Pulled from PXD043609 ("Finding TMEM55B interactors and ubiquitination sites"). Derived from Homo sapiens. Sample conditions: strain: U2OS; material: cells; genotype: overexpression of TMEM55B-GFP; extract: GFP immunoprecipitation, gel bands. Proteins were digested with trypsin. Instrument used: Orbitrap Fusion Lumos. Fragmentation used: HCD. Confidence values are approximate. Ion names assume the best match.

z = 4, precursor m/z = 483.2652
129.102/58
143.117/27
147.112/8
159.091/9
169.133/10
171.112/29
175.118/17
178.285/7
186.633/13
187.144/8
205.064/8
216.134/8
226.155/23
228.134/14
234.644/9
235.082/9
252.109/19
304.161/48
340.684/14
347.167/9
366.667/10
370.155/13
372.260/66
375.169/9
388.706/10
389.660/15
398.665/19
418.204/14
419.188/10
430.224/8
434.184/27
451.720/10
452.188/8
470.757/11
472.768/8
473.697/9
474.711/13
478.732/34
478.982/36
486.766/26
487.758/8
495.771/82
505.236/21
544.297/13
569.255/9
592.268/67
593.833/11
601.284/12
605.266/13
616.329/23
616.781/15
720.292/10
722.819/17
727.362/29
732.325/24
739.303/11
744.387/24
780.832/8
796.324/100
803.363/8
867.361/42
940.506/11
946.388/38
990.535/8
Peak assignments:
b9++ 495.771
y3 372.260
y1-H2O 129.102
y6-NH3 727.362
b9-H2O++ 486.766
y6 744.387
y5 616.329
b2 252.109
b10++ 544.297
y3++ 186.633
y8 940.506
y8++ 470.757
b11++ 593.833
b7++ 388.706
b2-NH3 235.082
PVQED internal 569.255
b9 990.535
b4 452.188
y1 147.112
b8-H2O++ 430.224
Matches:
1. NHAEKPVTLPVQEDPKK (99%)
Modifications: none; Chemical formula: C85H140N24O27; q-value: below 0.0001; Source protein: Very large A-kinase anchor protein (CRYBG3, Q68DQ2); Organism: Homo sapiens; Neutral mass: 1929.032 Da; Order taken from the database: N1-H2, A3-E4, K5-V7, T8-L9, E13-D14, P15-K16